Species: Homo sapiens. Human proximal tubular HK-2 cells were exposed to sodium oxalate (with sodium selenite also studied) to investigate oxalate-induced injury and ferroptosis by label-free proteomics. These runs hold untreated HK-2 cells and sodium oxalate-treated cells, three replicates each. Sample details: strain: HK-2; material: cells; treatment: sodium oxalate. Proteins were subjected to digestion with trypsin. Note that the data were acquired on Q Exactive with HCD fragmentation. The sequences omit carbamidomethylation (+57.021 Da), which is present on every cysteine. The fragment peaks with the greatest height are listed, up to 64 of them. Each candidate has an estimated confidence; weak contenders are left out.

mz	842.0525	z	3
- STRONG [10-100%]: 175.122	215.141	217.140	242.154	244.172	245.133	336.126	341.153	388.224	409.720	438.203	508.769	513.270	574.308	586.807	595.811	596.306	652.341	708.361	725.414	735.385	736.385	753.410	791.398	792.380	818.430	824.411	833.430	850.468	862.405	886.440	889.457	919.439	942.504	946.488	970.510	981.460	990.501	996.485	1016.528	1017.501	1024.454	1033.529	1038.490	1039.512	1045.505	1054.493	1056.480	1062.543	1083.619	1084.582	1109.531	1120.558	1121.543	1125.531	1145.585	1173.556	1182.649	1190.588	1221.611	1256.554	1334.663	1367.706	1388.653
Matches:
1) IMQSSSEVGYDAMAGDFVNM[+15.9949]VEK (0.85)
Mods: oxidation on M20 | Elemental formula: C106H166N26O39S3 | Monoisotopic mass: 2523.0968 Da | Matched intensity: 9% | Bond coverage: 4 of 22 | Protein match: 60 kDa heat shock protein, mitochondrial (HSPD1, P10809) | Precursor neutral mass: 2523.136 Da | Residues whose order the peaks leave open: I1-M2, Q3-V8, G9-M13, G15-K23
What each peak is:
- y9, 1054.493
- y10, 1125.531
- b2, 245.133
- b8, 862.405
- y9-CH4SO, 990.501
- a2, 217.140
Probable co-eluting peptide: QLLHNFPPDQLTSSGAPFWSGPK [z=3] - b2 242.154, y4 388.224, b6 753.410, y8 889.457, y9 946.488, b9 1062.543